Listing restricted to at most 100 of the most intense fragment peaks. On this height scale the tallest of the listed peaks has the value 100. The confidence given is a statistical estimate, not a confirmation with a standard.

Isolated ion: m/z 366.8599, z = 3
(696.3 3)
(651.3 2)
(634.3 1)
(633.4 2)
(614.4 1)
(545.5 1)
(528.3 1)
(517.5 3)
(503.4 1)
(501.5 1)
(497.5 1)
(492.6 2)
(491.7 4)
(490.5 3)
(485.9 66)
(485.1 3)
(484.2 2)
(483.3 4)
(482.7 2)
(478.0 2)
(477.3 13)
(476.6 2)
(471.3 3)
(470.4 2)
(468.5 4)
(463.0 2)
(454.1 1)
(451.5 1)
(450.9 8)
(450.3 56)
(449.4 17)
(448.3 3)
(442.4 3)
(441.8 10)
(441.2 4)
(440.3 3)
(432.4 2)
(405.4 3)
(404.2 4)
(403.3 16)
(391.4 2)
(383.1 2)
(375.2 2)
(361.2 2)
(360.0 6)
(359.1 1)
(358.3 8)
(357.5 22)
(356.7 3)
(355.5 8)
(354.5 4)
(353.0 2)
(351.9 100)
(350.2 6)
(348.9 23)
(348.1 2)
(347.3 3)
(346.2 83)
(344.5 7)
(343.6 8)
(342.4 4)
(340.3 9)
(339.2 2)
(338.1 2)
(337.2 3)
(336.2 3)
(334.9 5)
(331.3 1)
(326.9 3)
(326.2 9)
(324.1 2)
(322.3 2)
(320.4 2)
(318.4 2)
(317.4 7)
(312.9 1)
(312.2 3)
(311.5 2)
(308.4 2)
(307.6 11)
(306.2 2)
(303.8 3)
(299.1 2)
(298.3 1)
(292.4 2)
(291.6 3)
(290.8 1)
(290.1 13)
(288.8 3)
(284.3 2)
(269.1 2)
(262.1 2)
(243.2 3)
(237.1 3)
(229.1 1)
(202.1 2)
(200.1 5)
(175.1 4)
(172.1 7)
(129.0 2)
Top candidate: [Carbamidomethyl]-AAREPNIDR
Assignment confidence: 80%
Fragment assignments:
ion	m/z
b1	129.0
y1	175.1
b2	200.1
y2	290.1
y5²⁺	307.6
b6²⁺	348.9
y3	403.3
y3 isotope	404.2
y7²⁺	450.3
y8²⁺	485.9
b6	696.3

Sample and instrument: Species sampled: Mus musculus. FLAG immunopurification from whole cell extracts, SDS-PAGE with silver staining, shotgun LC-MS/MS on an LTQ Orbitrap. Recorded for this sample: strain: Neuro2A; material: cells; extract: FLAG immunoprecipitate. The digesting enzyme was trypsin. Data were collected on LTQ Orbitrap. Low-resolution MS/MS; allow 0.5 m/z on fragment masses.